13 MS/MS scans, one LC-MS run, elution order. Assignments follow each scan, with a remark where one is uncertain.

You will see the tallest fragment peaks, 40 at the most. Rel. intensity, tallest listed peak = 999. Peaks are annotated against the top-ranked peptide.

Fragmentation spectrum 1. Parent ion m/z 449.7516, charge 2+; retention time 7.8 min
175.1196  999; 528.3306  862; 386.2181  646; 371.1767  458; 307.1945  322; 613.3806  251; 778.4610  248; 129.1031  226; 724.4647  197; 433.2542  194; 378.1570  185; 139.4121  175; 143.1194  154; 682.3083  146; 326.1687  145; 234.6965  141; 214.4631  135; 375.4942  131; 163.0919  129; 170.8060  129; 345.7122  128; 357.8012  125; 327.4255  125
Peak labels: nothing assigned
Proposed peptide: unassigned
Measured neutral mass: 897.489 Da

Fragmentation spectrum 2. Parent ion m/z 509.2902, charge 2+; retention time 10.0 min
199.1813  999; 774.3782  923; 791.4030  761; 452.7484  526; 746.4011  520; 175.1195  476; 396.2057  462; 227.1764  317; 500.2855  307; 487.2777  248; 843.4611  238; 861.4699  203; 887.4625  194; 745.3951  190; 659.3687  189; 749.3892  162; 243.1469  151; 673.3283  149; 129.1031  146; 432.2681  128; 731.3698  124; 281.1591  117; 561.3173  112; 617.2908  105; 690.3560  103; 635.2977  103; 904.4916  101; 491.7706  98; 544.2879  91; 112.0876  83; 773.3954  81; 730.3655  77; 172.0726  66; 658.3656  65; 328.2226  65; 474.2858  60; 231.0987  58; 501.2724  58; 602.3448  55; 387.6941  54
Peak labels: y1 +R at 175.1195 | y3 +TR at 432.2681 | y4 +E at 561.3173 | y4++ at 281.1591 | y5 +E at 690.3560 | y6 +T at 791.4030 | y6++ at 396.2057 | y7 +I at 904.4916 | y7++ at 452.7484 | b2 +II at 227.1764 | b3 +T at 328.2226 | b7 at 843.4611 | y4-NH3 at 544.2879 | y5-NH3 at 673.3283 | y6-H2O at 773.3954 | y6-NH3 at 774.3782 | y6-NH3++ at 387.6941 | y7-NH3 at 887.4625 | a2 at 199.1813 | prec-H2O++ at 500.2855 | int(TE) at 231.0987 | immonium R-NH3 at 112.0876
Proposed peptide: IITEETRR (90%)
Mods: none
Cleavages seen: 6 of 7
Protein match: Ketol-acid reductoisomerase (NADP(+)) (ilvC, A0A1M6E5V0)
Measured neutral mass: 1016.566 Da
Residues whose order the peaks leave open: T6-R7

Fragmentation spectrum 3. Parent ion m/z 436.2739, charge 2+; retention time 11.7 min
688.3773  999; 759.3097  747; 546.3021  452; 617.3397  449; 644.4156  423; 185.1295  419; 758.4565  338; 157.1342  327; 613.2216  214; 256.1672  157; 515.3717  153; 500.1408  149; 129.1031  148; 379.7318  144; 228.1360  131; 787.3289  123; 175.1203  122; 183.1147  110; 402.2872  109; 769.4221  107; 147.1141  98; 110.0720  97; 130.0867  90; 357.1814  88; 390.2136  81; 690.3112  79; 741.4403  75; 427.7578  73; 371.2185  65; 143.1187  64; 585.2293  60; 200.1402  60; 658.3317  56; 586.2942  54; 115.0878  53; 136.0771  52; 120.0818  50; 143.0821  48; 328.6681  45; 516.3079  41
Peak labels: y1 +K at 147.1141 | y3 +VR at 402.2872 | y4 +L at 515.3717 | y5 +E at 644.4156 | y6 +N at 758.4565 | y6++ at 379.7318 | b2 +LN at 228.1360 | b3 +E at 357.1814 | y1-H2O at 129.1031 | y1-NH3 at 130.0867 | y6-NH3 at 741.4403 | y6-NH3++ at 371.2185 | a2 at 200.1402 | prec-NH3++ at 427.7578
Proposed peptide: LNELVRK (85%)
Mods: none
Cleavages seen: 5 of 6
Protein match: Putative zinc-or iron-chelating domain-containing protein (SAMN02745219_01297, A0A1M6EVQ5)
Measured neutral mass: 870.533 Da
Residues whose order the peaks leave open: V5-R6

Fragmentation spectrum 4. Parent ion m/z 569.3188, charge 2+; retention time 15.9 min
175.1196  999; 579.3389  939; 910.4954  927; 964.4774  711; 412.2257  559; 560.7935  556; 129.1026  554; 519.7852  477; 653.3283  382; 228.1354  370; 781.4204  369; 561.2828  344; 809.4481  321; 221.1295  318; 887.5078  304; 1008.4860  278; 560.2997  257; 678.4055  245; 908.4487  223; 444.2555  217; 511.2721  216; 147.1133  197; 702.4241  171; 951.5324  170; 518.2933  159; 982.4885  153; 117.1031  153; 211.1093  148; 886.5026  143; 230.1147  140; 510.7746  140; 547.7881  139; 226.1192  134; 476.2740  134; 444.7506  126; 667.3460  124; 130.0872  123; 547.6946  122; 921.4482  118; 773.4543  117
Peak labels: y1 +R at 175.1196 | y5 at 579.3389 | y6 +V at 678.4055 | y7 +M at 809.4481 | y8 +T at 910.4954 | y9++ +Q at 519.7852 | b2 +VQ at 228.1354 | y9-H2O++ at 510.7746 | y9-NH3++ at 511.2721 | b2-NH3 at 211.1093 | int(QT) at 230.1147
Proposed peptide: VQTMVPHVAR (95%)
Mods: none
Cleavages seen: 6 of 9
Protein match: ATP-dependent DNA helicase (SAMN02745219_02421, A0A1M6IUB1)
Measured neutral mass: 1136.623 Da
Residues whose order the peaks leave open: P6-A9

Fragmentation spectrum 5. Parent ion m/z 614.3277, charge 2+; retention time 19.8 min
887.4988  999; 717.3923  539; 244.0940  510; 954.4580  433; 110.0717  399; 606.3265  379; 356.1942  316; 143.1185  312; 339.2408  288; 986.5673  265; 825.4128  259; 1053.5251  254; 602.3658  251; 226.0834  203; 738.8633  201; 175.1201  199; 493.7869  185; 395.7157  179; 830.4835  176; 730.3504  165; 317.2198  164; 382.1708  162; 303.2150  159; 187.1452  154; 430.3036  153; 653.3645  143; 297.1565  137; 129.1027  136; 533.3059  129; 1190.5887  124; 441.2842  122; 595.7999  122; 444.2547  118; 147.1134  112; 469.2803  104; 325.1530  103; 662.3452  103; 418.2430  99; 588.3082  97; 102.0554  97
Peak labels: nothing assigned
Proposed peptide: unassigned
Measured neutral mass: 1226.641 Da

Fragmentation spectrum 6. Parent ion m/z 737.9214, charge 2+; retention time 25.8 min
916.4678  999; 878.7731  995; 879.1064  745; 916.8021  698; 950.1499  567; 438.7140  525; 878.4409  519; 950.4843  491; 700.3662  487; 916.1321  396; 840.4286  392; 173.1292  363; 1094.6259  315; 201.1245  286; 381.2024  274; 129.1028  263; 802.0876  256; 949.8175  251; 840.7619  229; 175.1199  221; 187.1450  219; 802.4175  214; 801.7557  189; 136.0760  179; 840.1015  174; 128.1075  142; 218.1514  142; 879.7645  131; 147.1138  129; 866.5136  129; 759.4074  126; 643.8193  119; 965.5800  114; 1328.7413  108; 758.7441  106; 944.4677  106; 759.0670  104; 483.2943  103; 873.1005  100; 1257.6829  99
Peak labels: nothing assigned
Proposed peptide: unassigned
Measured neutral mass: 1473.828 Da

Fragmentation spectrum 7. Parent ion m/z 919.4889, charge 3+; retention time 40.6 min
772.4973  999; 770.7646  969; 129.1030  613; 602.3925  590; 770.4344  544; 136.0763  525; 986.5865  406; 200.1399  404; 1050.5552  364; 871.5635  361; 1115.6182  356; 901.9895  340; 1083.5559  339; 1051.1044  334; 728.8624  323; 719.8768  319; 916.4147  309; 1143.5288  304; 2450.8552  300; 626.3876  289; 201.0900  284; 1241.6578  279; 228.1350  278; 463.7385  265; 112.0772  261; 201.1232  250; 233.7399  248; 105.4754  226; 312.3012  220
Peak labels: nothing assigned
Proposed peptide: none found
Measured neutral mass: 2755.445 Da

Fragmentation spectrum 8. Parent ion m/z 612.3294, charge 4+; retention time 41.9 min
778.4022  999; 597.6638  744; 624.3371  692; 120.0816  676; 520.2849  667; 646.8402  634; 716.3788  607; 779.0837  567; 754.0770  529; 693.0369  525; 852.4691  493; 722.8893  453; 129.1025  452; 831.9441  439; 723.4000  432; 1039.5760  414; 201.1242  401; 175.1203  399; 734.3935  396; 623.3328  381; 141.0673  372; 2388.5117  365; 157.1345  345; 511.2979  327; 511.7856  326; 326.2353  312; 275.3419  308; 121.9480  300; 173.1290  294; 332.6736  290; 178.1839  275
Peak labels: nothing assigned
Proposed peptide: unassigned
Measured neutral mass: 2445.288 Da

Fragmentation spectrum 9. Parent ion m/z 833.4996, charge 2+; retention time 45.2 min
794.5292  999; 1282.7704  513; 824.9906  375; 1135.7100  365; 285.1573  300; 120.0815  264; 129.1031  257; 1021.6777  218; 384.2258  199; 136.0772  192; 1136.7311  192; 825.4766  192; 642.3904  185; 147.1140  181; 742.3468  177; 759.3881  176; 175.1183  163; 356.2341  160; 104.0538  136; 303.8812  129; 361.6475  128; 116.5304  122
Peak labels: nothing assigned
Proposed peptide: unidentified
Measured neutral mass: 1664.985 Da

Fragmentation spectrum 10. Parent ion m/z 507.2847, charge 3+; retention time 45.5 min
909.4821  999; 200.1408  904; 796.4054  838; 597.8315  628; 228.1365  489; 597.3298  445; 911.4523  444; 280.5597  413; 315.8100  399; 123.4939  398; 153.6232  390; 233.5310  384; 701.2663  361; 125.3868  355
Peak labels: y6 at 796.4054 | y7 +I at 909.4821 | y10++ +GNI at 597.3298 | b2 +NL at 228.1365 | a2 at 200.1408 | y10++ iso1 at 597.8315
Proposed peptide: NLVGNIIAC[+71.0371]FEKK (90%)
Mods: propionamide on C9
Cleavages seen: 4 of 12
Measured neutral mass: 1518.832 Da
Residues whose order the peaks leave open: N1-L2, G4-I6, A8-K13

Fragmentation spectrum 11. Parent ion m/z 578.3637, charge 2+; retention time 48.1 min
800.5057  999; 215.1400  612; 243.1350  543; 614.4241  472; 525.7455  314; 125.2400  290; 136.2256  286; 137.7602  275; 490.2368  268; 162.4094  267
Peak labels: y6 at 614.4241 | y7 +W at 800.5057 | b2 +EL at 243.1350 | a2 at 215.1400
Proposed peptide: ELIWALALVK (90%)
Mods: none
Cleavages seen: 3 of 9
Protein match: Aspartate ammonia-lyase (SAMN02745219_01262, A0A1M6ENG9)
Measured neutral mass: 1154.713 Da
Residues whose order the peaks leave open: E1-L2, A5-K10

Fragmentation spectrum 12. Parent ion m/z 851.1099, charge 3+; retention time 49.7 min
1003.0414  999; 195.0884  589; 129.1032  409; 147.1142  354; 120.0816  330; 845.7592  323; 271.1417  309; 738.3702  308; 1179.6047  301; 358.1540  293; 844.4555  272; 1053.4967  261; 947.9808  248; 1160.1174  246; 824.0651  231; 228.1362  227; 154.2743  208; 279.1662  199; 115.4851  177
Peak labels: nothing assigned
Proposed peptide: not identified
Measured neutral mass: 2550.308 Da

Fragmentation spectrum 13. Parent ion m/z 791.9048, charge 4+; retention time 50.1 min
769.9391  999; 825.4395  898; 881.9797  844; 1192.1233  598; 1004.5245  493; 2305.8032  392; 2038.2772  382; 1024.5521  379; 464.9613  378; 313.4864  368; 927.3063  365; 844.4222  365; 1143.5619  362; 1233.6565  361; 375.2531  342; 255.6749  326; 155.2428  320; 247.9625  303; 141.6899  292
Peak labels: nothing assigned
Proposed peptide: unassigned
Measured neutral mass: 3163.590 Da

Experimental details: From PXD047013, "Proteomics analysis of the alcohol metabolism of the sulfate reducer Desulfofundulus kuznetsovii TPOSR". The sample originates from Desulfofundulus sp. TPOSR. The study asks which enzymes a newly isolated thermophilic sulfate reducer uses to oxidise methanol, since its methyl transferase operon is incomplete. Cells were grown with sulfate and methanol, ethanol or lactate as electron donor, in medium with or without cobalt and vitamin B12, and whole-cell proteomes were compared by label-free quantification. Experimental condition: strain: TPOSR (DSM 110707); genome: GCF_011393055.1; material: cells; treatment: lactate (20 mM) as electron donor; time: mid-exponential phase. The protease used was trypsin. These are HCD spectra acquired on Orbitrap Exploris 480.